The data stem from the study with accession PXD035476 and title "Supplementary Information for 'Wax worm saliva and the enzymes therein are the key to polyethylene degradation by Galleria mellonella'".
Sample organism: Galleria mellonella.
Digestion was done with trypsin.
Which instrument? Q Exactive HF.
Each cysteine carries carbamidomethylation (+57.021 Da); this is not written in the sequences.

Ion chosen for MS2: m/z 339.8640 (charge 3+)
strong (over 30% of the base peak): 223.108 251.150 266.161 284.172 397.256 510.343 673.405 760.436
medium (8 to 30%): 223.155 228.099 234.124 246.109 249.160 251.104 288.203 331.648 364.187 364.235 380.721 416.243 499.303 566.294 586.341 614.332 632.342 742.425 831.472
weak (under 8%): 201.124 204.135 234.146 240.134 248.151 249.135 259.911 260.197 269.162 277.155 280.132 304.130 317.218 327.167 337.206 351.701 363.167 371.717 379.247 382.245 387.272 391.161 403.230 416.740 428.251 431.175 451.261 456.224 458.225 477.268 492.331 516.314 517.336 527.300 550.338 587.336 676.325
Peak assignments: 223.108 [internal SY-CO] | 223.155 [internal LH-CO] | 228.099 [internal SAS-H2O] | 240.134 [b3-H2O] | 246.109 [internal SAS] | 249.160 [internal YL-CO] | 251.104 [internal SY] | 251.150 [internal LH] | 266.161 [y2-H2O] | 277.155 [internal YL] | 284.172 [y2] | 327.167 [b4-H2O] | 337.206 [y5(2+)] | 364.187 [internal SYL] | 364.235 [internal LLH] | 371.717 [y6-H2O(2+)] | 379.247 [y3-H2O] | 380.721 [y6(2+)] | 397.256 [y3] | 416.243 [y7(2+)] | 477.268 [internal SYLL] | 492.331 [y4-H2O] | 510.343 [y4] | 527.300 [internal YLLH] | 673.405 [y5] | 742.425 [y6-H2O] | 760.436 [y6] | 831.472 [y7]
First choice: VSASYLLHK (confidence 99%)
Modified residues: none
Calculated monoisotopic mass: 1016.5655 Da
Error: +4.6 ppm
From protein: Uncharacterized protein LOC113514943 (LOC113514943, A0A6J1WJK3)
Protein positions: 273-281
Protein's organism: Galleria mellonella
Observed mass: 1016.570 Da